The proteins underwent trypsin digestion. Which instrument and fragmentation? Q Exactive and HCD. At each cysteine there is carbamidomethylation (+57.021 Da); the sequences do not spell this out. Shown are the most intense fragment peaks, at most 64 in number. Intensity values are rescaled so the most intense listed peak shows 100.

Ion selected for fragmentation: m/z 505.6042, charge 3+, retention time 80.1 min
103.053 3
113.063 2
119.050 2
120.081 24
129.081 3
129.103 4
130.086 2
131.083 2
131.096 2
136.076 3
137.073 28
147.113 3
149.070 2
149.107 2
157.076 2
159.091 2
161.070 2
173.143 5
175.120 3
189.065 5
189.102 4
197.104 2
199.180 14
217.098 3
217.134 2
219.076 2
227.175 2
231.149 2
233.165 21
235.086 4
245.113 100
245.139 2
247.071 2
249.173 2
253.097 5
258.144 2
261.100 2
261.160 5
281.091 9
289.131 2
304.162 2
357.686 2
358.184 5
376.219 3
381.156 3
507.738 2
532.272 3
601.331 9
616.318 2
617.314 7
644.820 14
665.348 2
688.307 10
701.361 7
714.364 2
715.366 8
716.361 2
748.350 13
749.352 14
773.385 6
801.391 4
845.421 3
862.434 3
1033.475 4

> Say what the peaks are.
imm(F) 120.081, y(1)-H2O 129.103, y(1)-NH3 130.086, y(1) 147.113, a(2) 199.180, b(2) 227.175, y(2)-NH3 258.144, y(3) 376.219, y(5) 601.331, y(11)(2+) 644.820, y(12)(2+) 701.361, y(6) 716.361

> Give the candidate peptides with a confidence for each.
1) LIGRPFDDPQTQK (very high)

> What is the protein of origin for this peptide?
Uncharacterized protein (LOC112275610, A0A7I4FJL9), residues 125 to 137 (other genes whose proteins hold it: 2).

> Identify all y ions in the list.
y1, y3, y5, y6, y11 and y12.

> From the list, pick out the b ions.
b2.

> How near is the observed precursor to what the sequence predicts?
Since the calculated m/z is 505.6036, the error works out to +1.2 ppm.